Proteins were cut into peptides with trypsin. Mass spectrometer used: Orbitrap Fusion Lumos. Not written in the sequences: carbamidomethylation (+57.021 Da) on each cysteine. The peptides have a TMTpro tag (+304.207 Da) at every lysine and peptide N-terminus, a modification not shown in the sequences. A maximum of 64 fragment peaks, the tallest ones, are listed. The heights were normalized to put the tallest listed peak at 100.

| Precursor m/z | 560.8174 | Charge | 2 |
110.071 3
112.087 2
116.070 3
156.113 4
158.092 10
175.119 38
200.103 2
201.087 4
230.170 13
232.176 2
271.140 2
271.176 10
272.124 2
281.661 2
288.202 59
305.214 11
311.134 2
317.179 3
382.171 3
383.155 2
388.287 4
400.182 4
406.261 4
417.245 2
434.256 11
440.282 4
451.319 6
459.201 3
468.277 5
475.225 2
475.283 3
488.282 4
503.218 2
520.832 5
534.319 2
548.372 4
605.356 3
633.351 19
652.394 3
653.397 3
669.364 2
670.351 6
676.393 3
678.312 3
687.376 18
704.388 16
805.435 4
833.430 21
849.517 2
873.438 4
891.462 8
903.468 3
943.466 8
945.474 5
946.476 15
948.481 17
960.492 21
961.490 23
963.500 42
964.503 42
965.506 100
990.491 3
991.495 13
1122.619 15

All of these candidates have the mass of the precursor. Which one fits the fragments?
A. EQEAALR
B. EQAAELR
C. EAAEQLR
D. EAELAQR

EQAAELR, labeled B.

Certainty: fairly high
Fragment assignments:
- 288.202: y2
- 175.119: y1
- 833.430: b5
- 633.351: b3
- 687.376: y6
- 704.388: b4
- 434.256: b1
- 305.214: whole tag
- 271.176: y2-NH3
- 158.092: y1-NH3
- 670.351: y6-NH3
- 488.282: y4
- 805.435: a5
- 400.182: int. QAAE
- 406.261: a1
- 605.356: a3
- 676.393: a4
- 272.124: int. AAE
- 271.140: int. QAA
- 669.364: y6-H2O
- 112.087: immonium R-NH3
- 417.245: y3
- 534.319: a2